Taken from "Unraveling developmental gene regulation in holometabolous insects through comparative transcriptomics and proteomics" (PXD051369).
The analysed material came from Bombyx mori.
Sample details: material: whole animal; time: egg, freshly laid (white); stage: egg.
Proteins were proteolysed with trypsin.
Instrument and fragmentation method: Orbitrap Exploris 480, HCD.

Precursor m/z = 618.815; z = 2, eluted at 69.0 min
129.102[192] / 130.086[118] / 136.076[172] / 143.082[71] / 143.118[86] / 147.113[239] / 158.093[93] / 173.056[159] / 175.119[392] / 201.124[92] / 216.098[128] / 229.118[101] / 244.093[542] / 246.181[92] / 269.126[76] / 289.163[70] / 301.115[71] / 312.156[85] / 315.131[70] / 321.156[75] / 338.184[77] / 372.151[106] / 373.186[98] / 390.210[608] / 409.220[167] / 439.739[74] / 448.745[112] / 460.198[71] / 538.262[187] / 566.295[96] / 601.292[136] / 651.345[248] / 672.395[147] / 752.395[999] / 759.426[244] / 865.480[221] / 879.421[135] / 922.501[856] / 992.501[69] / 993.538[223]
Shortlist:
1. GDAAGITIEAYR (prob. 99%)
Monoisotopic mass: 1235.6146 Da
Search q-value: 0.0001
From protein: Uncharacterized protein (A0A8R2R7P3)
Observed mass: 1235.615 Da
Stretches of unproven order: G1-D2
Assigned peaks:
ion	m/z
imm(Y)	136.08
AA internal	143.08
y1-NH3	158.09
b2	173.06
y1	175.12
a3	216.10
b3	244.09
b4	315.13
y2-NH3	321.16
y2	338.18
b5	372.15
y3	409.22
y4	538.26
y5	651.35
y6	752.40
y7	865.48
y8	922.50
y9	993.54